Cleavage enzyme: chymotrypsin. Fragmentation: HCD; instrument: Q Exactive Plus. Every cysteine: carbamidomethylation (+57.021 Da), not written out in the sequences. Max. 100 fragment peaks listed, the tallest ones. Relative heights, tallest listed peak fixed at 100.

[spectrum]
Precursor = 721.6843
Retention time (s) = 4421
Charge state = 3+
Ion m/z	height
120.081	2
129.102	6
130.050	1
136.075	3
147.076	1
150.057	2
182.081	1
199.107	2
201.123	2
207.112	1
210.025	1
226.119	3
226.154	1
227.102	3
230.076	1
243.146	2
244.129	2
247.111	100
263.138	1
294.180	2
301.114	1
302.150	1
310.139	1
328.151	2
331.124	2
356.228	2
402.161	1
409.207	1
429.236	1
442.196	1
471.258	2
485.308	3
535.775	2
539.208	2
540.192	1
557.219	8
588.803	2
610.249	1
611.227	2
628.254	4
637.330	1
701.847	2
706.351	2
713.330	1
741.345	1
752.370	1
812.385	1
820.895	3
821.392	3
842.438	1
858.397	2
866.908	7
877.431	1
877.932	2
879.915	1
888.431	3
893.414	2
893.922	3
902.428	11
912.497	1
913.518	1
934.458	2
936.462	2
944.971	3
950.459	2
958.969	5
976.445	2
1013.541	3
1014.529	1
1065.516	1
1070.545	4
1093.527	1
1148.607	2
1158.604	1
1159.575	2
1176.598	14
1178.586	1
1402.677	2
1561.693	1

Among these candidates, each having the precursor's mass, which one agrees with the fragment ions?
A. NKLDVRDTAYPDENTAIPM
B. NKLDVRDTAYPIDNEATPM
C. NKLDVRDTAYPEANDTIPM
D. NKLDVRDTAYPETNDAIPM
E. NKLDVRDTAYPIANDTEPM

Option D. Match counts for b and y ions: 12 for A, 10 for B, 13 for C, 15 for D and 10 for E.

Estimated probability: 99%
Labelled peaks:
imm Y	136.075
y1	150.057
internal PE-CO	199.107
b2-NH3	226.119
internal PE	227.102
internal ND	230.076
b2	243.146
y2	247.111
internal NDA	301.114
internal PET-H2O	310.139
internal PET	328.151
internal TND	331.124
b3	356.228
internal TNDA	402.161
b4	471.258
internal PETND	557.219
b10 2+	588.803
internal PETNDA	628.254
b11 2+	637.330
b12 2+	701.847
b13 2+	752.370
b15-NH3 2+	858.397
b15 2+	866.908
b16-H2O 2+	893.414
b16-NH3 2+	893.922
b16 2+	902.428
b17-NH3 2+	950.459
b17 2+	958.969
b9	1013.541
a10	1148.607
b10-NH3	1159.575
b10	1176.598
b12	1402.677